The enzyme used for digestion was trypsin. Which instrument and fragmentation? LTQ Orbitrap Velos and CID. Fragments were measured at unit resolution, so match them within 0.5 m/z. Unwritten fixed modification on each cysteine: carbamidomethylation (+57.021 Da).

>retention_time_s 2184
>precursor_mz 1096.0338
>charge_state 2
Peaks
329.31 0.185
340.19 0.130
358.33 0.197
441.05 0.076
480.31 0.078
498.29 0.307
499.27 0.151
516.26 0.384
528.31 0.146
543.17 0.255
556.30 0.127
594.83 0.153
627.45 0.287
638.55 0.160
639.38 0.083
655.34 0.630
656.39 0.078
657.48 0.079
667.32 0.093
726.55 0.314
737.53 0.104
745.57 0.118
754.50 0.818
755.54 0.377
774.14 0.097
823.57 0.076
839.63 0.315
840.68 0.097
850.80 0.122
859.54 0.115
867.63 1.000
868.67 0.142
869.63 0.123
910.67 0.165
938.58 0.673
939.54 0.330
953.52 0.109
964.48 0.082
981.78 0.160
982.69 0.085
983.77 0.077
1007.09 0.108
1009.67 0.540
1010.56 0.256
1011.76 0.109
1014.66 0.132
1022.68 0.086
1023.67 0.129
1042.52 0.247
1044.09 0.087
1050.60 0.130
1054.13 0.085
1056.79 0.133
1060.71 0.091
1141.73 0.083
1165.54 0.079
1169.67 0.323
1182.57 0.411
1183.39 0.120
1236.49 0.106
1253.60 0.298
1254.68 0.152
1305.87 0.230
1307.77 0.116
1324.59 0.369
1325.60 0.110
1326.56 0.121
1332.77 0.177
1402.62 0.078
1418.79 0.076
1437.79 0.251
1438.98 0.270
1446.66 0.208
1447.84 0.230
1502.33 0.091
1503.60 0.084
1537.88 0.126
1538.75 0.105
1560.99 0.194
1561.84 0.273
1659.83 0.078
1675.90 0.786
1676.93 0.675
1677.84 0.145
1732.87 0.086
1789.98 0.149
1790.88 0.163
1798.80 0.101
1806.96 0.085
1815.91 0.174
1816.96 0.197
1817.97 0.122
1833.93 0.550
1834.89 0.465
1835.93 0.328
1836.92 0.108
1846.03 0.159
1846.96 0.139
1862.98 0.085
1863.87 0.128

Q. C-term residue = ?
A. K (lysine).

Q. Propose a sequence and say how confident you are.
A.
  RGDNIVVLAACYNNDGTPNK 0.99

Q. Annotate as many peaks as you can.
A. 329.31 [b3], 340.19 [y3-H2O], 358.33 [y3], 516.26 [y5], 528.31 [a5], 556.30 [b5], 627.45 [a6 or y11^2+], 655.34 [b6], 656.39 [b6 iso1], 737.53 [b7-NH3], 745.57 [y7], 754.50 [b7], 755.54 [b7 iso1], 859.54 [y8], 867.63 [b8], 868.67 [b8 iso1], 910.67 [a9], 938.58 [b9], 939.54 [b9 iso1], 1009.67 [b10], 1010.56 [b10 iso1], 1141.73 [a11], 1165.54 [y10-NH3], 1169.67 [b11], 1182.57 [y10], 1183.39 [y10 iso1], 1253.60 [y11], 1254.68 [y11 iso1], 1324.59 [y12], 1325.60 [y12 iso1], 1332.77 [b12], 1418.79 [a13], 1437.79 [y13], 1438.98 [y13 iso1], 1446.66 [b13], 1447.84 [b13 iso1], 1675.90 [b15], 1676.93 [b15 iso1], 1732.87 [b16], 1815.91 [b17-H2O], 1816.96 [b17-H2O iso1], 1833.93 [b17], 1834.89 [b17 iso1], 1862.98 [y17]

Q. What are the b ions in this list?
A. b3, b5, b6, b7, b8, b9, b10, b11, b12, b13, b15, b16 and b17.